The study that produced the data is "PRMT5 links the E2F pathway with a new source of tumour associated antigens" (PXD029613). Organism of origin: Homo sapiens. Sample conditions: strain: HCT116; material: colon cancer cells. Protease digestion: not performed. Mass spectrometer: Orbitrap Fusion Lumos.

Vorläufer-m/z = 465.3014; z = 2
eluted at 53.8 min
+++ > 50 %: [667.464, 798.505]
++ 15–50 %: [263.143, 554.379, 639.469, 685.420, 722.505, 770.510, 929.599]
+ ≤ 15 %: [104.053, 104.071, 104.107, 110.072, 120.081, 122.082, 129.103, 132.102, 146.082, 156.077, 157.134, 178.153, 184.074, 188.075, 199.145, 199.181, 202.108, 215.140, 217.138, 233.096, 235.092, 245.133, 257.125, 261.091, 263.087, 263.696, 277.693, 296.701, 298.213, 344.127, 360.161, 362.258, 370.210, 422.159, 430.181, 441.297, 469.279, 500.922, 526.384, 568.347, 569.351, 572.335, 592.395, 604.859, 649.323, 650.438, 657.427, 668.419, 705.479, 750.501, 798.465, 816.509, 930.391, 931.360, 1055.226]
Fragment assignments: 132.102 = y1, 263.143 = y2, 441.297 = b4, 554.379 = b5, 277.693 = b5²⁺, 667.464 = b6, 798.505 = b7, 245.133 = y2-H2O, 650.438 = b6-NH3, 526.384 = a5, 639.469 = a6, 770.510 = a7, 929.599 = p, 104.053 = Imm-M
Peptide: KRGVLLML
Confidence: highly likely, 95%
Elemental formula: C42H80N12O9S
Monoisotopic mass: 928.5892 Da
Error: -1.0 ppm
Explained intensity: 59%
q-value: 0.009
Neutral mass: 928.588 Da
Further peaks fit a co-eluting peptide: MEVVVITH (2+), giving 156.077 = y1, 257.125 = y2, 261.091 = b2, 360.161 = b3, 370.210 = y3, 469.279 = y4, 568.347 = y5